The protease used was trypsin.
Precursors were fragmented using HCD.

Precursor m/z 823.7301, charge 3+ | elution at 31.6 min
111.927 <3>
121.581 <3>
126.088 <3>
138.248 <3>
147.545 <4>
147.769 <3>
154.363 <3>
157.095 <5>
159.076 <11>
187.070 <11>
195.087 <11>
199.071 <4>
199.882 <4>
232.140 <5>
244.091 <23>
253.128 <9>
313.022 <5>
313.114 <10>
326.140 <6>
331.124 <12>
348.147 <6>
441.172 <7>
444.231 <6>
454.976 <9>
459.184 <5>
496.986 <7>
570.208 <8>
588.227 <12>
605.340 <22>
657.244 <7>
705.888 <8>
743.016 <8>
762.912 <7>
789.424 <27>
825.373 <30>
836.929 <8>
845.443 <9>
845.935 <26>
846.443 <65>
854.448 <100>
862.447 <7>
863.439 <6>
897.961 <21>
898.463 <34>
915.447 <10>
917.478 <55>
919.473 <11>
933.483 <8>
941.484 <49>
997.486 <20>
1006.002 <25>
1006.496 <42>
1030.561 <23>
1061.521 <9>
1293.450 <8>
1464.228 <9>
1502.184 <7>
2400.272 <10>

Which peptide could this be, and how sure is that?
DAGSQESSPSNGHGKLAGPSPYLGR
Confidence: 0.99
Alternative assignments: none close

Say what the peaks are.
159.08: a2 | 187.07: b2 | 195.09: GH internal | 232.14: y2 | 244.09: b3 | 313.11: b4-H2O | 331.12: b4 | 441.17: b5-H2O | 459.18: b5 | 570.21: b6-H2O | 588.23: b6 | 605.34: y5 | 657.24: b7-H2O | 789.42: y7 | 845.44: y17-H2O(2+) | 845.94: y17-NH3(2+) | 846.44: y8 | 854.45: y17(2+) | 897.96: y18(2+) | 898.46: y18(2+) iso1 | 917.48: y9 | 941.48: y19(2+) | 997.49: y20-NH3(2+) | 1006.00: y20(2+) | 1006.50: y20(2+) iso1 | 1030.56: y10 | 1061.52: y21-NH3(2+)

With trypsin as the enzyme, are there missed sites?
1 skipped, after K15.

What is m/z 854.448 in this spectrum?
The ion observed at m/z 854.448 is y17(2+). It represents the last 17 residues (PSNGHGKLAGPSPYLGR), charge 2+.

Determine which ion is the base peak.
Peak m/z 854.448 -> y17(2+): the last 17 residues (PSNGHGKLAGPSPYLGR), charge 2+.